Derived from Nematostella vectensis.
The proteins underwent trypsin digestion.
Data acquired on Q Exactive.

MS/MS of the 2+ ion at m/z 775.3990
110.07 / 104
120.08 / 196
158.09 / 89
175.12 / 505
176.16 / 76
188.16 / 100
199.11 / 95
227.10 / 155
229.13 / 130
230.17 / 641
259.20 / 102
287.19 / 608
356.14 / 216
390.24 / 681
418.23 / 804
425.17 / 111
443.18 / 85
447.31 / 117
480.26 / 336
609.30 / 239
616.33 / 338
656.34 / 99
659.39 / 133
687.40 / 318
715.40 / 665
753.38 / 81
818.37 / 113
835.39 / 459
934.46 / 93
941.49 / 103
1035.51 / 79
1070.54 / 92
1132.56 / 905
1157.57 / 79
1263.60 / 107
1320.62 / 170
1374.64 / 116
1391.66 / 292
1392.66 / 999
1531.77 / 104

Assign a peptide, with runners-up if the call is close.
[+229.1629]-GMPTVPEESFAR
Posterior probability: 0.99

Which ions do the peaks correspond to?
175.12: y1
480.26: y4
609.30: y5
835.39: y7
934.46: y8
1035.51: y9
1132.56: y10
1263.60: y11
287.19: b1
418.23: b2
616.33: b4
715.40: b5
941.49: b7
1070.54: b8
1157.57: b9
158.09: y1-NH3
229.13: y2-NH3
818.37: y7-NH3
259.20: a1
390.24: a2
687.40: a5
199.11: int(PT)
227.10: int(PE)
356.14: int(PEE)
443.18: int(PEES)
120.08: imm F
230.17: whole tag

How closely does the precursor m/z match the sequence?
Against the calculated m/z of 775.3977, the error is +1.6 ppm.

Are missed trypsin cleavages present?
No, none.